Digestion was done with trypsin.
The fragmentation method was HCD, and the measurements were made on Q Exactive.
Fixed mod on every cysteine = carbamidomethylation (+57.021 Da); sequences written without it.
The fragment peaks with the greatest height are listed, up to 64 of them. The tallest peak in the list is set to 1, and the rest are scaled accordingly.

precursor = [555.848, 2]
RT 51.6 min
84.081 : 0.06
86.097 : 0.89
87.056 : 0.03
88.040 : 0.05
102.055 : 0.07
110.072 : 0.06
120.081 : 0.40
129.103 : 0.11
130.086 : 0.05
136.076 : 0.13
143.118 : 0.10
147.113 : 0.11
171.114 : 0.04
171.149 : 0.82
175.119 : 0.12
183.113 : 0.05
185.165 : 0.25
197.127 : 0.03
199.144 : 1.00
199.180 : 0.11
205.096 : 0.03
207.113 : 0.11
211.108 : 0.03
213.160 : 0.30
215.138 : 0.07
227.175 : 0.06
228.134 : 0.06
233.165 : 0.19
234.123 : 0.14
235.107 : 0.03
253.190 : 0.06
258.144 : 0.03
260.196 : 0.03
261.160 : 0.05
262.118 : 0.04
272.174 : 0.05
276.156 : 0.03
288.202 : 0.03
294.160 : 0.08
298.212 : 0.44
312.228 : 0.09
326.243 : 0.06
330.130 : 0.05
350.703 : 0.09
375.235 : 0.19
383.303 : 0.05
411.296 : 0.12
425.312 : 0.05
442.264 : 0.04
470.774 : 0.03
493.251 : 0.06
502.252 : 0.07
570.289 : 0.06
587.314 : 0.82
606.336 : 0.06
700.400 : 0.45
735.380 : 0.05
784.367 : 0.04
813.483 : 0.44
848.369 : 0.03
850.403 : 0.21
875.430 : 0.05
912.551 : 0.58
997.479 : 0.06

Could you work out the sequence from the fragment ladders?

Given a precursor m/z of 555.848 and a charge of 2+, the neutral mass equals 1109.681 Da.

y series, read from the C-terminus, starting from water plus a proton (19.018):
y1 175.119: +156.101 = R
y2 288.202: +113.083 = L/I
y3 375.235: +87.033 = S
y5 587.314: +212.079 = a gap consistent with D + P
y6 700.400: +113.086 = L/I
y7 813.483: +113.083 = L/I
y8 912.551: +99.068 = V
End of the y ladder to MH+: 198.14 = possibly V + V

b series read N-terminus first; origin at a proton (1.007):
b2 199.144: +198.137 = possibly V + V
b3 298.212: +99.068 = V
b4 411.296: +113.084 = L/I

These singly charged ions give only part of the sequence: <198.137>VLL<212.079>SLR. Mass does not tell L from I, so L stands for either.

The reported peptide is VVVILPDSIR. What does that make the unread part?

198.137 Da is VV, whose residues add up to 198.137.
212.079 Da is PD, whose residues add up to 212.080.
Total: 1109.681 Da calculated, 1109.681 Da from the precursor.

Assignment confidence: confident, 99%
Fragment annotation: 175.119: y1 | 288.202: y2 | 375.235: y3 | 587.314: y5 | 294.160: y5(2+) | 700.400: y6 | 350.703: y6(2+) | 813.483: y7 | 912.551: y8 | 199.144: b2 | 298.212: b3 | 411.296: b4 | 570.289: y5-17 | 171.149: a2 | 383.303: a4 | 185.165: VI-28 internal | 199.180: IL-28 internal | 213.160: VI internal | 227.175: IL internal | 312.228: VVI internal | 326.243: VIL internal | 425.312: VVIL internal | 86.097: L/I immonium | 88.040: D immonium